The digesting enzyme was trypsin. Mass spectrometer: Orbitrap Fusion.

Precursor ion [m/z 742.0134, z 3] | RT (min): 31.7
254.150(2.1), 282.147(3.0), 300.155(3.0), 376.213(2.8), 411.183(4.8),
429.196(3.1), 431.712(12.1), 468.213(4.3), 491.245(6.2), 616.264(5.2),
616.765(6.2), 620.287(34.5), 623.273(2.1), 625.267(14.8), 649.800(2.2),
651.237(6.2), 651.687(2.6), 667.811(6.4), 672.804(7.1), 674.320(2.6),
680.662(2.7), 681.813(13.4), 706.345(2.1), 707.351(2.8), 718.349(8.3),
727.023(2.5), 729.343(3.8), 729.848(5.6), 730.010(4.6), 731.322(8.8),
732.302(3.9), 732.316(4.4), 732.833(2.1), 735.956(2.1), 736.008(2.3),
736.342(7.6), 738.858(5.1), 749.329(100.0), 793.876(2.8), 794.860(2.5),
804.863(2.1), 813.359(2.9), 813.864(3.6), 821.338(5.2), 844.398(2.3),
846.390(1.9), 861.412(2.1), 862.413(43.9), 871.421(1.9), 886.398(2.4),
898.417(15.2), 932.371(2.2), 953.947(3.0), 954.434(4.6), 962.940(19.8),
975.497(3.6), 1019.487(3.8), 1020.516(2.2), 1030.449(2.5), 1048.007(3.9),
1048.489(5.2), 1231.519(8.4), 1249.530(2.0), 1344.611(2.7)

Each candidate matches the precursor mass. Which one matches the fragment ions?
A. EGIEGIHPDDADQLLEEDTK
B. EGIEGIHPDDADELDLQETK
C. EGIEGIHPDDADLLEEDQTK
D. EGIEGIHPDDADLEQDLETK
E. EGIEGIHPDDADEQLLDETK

The peptide is EGIEGIHPDDADLLEEDQTK (C).

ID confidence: 99%
Ions assigned: 491.25 -> y4, 620.29 -> y5, 749.33 -> y6, 862.41 -> y7, 431.71 -> y7++, 975.50 -> y8, 813.36 -> y14++, 898.42 -> y16++, 962.94 -> y17++, 1019.49 -> y18++, 300.16 -> b3, 429.20 -> b4, 1249.53 -> b12, 625.27 -> b12++, 681.81 -> b13++, 731.32 -> y6-H2O, 732.30 -> y6-NH3, 844.40 -> y7-H2O, 954.43 -> y17-NH3++, 282.15 -> b3-H2O, 411.18 -> b4-H2O, 468.21 -> b5-H2O, 718.35 -> b7-H2O, 1231.52 -> b12-H2O, 616.26 -> b12-H2O++, 1344.61 -> b13-H2O, 672.80 -> b13-H2O++, 729.34 -> b14-H2O++, 1030.45 -> b19-H2O++, 736.01 -> p-H2O+++, 736.34 -> p-NH3+++, 616.77 -> b12-H2O++ isotope, 729.85 -> b14-H2O++ isotope, 813.86 -> y14++ isotope